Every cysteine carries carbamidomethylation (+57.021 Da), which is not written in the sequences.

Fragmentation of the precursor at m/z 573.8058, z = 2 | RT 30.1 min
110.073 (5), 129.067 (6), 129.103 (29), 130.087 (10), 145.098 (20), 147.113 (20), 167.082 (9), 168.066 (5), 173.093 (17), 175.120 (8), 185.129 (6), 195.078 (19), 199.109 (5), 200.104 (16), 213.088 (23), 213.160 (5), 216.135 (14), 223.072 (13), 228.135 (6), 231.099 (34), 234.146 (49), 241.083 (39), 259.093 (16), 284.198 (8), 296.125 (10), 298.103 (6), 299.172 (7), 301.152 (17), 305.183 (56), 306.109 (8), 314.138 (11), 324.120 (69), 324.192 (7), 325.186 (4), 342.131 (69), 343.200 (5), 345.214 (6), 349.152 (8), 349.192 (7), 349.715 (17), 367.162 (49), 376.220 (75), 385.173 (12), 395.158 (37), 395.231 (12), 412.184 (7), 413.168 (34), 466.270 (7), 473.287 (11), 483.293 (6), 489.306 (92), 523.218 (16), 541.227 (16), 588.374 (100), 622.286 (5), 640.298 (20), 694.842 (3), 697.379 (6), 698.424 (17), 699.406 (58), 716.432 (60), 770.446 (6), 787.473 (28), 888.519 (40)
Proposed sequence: EETAQVLAASK
Confidence in the match: 99%
Modifications: none; Elemental formula: C48H83N13O19; Theoretical neutral mass: 1145.5928 Da; Mass error: +3.7 ppm; Matched intensity: 72%; Protein match: Ubiquitin carboxyl-terminal hydrolase MINDY-2 (MINDY2, Q8NBR6); Residues: 224-234; Taxon: Homo sapiens; Neutral mass: 1145.597 Da; Order taken from the database: none
Fragment annotation: y1-H2O+ = 129.103, y1-NH3+ = 130.087, TA-CO internal = 145.098, y1+ = 147.113, TA internal = 173.093, LA internal = 185.129, AQ internal = 200.104, VL internal = 213.160, y2-H2O+ = 216.135, QV internal = 228.135, a2+ = 231.099, y2+ = 234.146, b2-H2O+ = 241.083, b2+ = 259.093, VLA internal = 284.198, AQV internal = 299.172, TAQ internal = 301.152, y3+ = 305.183, b3-H2O+ = 342.131, LAAS internal = 343.200, y7-H2O++ = 349.715, y4+ = 376.220, b4-H2O+ = 413.168, y5+ = 489.306, b5-H2O+ = 541.227, y6+ = 588.374, b6-H2O+ = 640.298, y7-H2O+ = 698.424, y7-NH3+ = 699.406, y7+ = 716.432, y8-NH3+ = 770.446, y8+ = 787.473, y9+ = 888.519

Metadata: Taxonomy: Homo sapiens. Fragmentation type: HCD.